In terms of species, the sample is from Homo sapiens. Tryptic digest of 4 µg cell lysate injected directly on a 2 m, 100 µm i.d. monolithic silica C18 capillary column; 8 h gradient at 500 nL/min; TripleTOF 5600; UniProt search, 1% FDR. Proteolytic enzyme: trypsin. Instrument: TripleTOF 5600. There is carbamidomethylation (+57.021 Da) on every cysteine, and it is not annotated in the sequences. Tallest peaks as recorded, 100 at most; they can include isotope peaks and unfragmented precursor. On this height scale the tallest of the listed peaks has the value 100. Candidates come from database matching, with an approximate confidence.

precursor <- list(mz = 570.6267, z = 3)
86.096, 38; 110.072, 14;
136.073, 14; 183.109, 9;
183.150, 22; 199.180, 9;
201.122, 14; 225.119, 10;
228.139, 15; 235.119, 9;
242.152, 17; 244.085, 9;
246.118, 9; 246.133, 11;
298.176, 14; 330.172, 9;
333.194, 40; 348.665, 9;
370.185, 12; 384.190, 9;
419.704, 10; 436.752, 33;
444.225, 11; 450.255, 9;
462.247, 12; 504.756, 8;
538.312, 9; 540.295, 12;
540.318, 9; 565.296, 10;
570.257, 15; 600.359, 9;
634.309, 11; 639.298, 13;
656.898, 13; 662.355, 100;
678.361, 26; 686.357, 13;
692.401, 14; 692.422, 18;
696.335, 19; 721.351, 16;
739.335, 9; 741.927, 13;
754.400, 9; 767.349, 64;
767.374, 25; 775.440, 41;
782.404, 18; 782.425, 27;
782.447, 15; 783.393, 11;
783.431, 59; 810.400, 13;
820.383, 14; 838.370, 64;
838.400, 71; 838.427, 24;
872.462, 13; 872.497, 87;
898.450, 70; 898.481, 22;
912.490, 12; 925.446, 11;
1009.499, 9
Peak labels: y(2)+ (333.194), y(3)+ (462.247), y(5)+ (662.355), y(6)+ (775.440), y(7)+ (872.497), y(7)++ (436.752), b(5)+ (639.298), b(6)++ (348.665), b(7)+ (767.349), b(7)++ (384.190), b(8)+ (838.400), b(8)++ (419.704), b(14)++ (782.404), y(3)-H2O+ (444.225), b(8)-H2O+ (820.383), a(2)+ (246.133), a(8)+ (810.400), SLE internal (330.172), Imm-L/I (86.096), Imm-H (110.072)
Proposed peptide: CLIHDGAAPISLEWK (0.99)
Modifications: only the fixed ones
Elemental formula: C77H120N20O22S
Precursor mass error: -1.4 ppm
Matched intensity: 45%
Cleavages seen: 9 of 14
Protein match: Basement membrane-specific heparan sulfate proteoglycan core protein (HSPG2, P98160)
Location: 3043-3057
Neutral mass: 1708.858 Da
Residues the ladder does not order: C1-D5, S11-L12